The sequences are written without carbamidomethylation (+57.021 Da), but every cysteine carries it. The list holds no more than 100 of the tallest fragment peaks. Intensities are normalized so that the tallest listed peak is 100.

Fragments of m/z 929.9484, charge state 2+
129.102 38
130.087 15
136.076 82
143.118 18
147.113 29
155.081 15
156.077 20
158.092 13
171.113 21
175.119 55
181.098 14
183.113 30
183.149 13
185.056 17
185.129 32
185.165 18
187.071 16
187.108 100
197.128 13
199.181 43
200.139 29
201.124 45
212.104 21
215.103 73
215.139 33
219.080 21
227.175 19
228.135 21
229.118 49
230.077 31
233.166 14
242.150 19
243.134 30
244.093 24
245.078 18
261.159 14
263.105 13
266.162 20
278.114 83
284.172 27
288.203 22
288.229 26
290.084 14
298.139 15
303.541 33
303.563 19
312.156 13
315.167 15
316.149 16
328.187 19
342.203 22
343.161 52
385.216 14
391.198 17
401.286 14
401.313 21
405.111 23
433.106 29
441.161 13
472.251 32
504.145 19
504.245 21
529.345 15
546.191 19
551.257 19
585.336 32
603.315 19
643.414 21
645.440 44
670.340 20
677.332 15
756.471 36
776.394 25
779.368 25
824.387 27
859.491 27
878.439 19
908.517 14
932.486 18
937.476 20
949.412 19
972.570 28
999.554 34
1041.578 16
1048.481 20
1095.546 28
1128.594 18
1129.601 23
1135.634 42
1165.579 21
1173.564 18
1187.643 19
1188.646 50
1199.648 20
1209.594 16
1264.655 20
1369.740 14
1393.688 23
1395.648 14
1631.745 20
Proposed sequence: DMQDSFYITDEILLR [90%]
Monoisotopic mass: 1857.8819 Da
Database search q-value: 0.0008
Measured neutral mass: 1857.882 Da
Residues the ladder does not order: D1-D4, S5-F6, T9-D10, E11-I12
Assignments: 136.08 immonium Y; 158.09 y1-NH3; 175.12 y1; 219.08 a2; 288.20 y2; 401.29 y3; 643.41 y5; 859.49 y7; 972.57 y8; 1135.63 y9; 1369.74 y11
Probably mixed in: DVLDNIFDQLVLSTHK (2+, m/z 928.99): 147.11 y1; 215.10 b2; 284.17 y2; 328.19 b3; 472.25 y4; 585.34 y5; 670.34 b6; 1187.64 y10

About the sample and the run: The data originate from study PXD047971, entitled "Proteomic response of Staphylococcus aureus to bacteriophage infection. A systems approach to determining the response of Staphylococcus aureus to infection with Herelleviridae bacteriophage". Material from Staphylococcus aureus was analysed. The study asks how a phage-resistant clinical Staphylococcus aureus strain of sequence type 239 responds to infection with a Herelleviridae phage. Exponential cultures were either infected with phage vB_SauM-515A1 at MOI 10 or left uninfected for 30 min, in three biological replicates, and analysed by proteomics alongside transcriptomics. The sample: strain: SA191REV (sequence type 239); material: cells; medium: LB. Digestion was done with trypsin. The measurements were made on Q Exactive HF.